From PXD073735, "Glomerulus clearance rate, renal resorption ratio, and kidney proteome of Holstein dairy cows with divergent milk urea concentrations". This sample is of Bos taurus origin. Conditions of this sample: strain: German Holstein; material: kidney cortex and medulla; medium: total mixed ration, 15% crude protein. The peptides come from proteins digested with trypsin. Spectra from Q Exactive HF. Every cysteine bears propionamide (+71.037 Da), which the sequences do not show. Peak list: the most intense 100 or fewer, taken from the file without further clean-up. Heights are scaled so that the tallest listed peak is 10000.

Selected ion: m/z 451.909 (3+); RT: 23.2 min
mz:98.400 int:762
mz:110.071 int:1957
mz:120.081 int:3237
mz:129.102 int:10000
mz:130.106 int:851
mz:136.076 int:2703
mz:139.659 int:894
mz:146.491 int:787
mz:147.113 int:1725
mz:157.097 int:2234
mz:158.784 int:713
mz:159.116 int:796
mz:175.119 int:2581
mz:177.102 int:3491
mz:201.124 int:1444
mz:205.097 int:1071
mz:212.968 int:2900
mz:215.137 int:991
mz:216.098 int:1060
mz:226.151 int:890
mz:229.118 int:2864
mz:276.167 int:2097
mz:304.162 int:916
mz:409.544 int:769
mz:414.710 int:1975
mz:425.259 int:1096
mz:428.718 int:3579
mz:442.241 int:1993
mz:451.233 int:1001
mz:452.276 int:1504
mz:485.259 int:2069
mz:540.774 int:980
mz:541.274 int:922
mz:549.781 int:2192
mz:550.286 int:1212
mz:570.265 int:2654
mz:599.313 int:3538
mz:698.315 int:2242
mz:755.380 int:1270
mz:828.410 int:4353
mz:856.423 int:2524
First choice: GVVEITGKHEER
Match probability: 0.99
PTMs: none
Elemental formula: C57H96N18O20
Matched intensity: 54%
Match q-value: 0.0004
Source protein: Heat shock protein beta-1 (HSPB1, Q3T149)
Residues: 112-123
Observed mass: 1352.705 Da
Peak labels:
ion	m/z
a2	129.10
y7²⁺	428.72
y10²⁺	599.31
internal VE	229.12
y4	570.27
y1	175.12
y7	856.42
b2	157.10
y9²⁺	549.78
y8²⁺	485.26
imm H	110.07
internal VE-CO	201.12
y6	755.38
y9²⁺+i	550.29
internal IT	215.14
y9-H2O²⁺	540.77
y9-H2O²⁺+i	541.27
y2	304.16
a2+i	130.11